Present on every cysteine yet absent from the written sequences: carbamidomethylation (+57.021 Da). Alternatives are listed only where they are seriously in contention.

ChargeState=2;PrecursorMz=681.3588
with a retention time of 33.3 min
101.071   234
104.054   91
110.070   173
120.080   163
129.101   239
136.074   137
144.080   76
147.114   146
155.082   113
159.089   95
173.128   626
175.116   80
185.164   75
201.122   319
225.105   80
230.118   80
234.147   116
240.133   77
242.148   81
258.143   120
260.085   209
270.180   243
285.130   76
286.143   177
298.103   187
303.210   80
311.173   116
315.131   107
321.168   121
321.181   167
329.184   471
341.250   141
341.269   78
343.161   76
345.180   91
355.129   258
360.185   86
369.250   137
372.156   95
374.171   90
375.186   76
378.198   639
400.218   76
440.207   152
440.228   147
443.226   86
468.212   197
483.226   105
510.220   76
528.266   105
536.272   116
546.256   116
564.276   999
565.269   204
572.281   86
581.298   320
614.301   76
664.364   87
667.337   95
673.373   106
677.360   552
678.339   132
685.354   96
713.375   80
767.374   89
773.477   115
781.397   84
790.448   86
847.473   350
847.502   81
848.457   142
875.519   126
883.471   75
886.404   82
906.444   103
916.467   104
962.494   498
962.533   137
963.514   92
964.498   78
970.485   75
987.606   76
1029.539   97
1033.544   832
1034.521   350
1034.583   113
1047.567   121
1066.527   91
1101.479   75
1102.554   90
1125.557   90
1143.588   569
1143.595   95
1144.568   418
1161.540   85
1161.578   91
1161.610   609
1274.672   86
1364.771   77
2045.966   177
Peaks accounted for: y5 = 564.276, y10 = 1033.544, y4 = 378.198, a2 = 173.128, y11-H2O = 1143.588, y6 = 677.360, y9 = 962.494, b3 = 329.184, y11-NH3 = 1144.568, y8 = 847.473, y11++ = 581.298, b2 = 201.122, y1-H2O = 129.101, immonium Q = 101.071, y3 = 321.181, y1 = 147.114, y2 = 234.147, b3-H2O = 311.173, QAD internal = 315.131, b7 = 685.354, b7-H2O = 667.337, immonium W = 159.089, y11 = 1161.578, y4-H2O = 360.185, y7 = 790.448, y12 = 1274.672, b8-NH3 = 781.397, IQ internal = 242.148, b4 = 400.218
Suggested sequence: SIQADGLLWGSSK (0.99)
Elemental formula: C60H96N16O20 | Monoisotopic mass: 1360.6987 Da | Error: +3.2 ppm | Observed mass: 1360.703 Da | Stretches of unproven order: none

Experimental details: Origin (species): Schistosoma haematobium. First in-depth proteomic characterisation of Schistosoma haematobium extracts that interact with the host: adult excretory/secretory products, adult tegument, egg excretory/secretory products and soluble egg antigens. Adult ES, tegument and egg ES were fractionated by OFFGEL electrophoresis into 24 fractions per replicate, while soluble egg antigen samples were digested in solution; numbers of replicates differ between extracts. Digest: trypsin. Instrument for these spectra: TripleTOF 5600.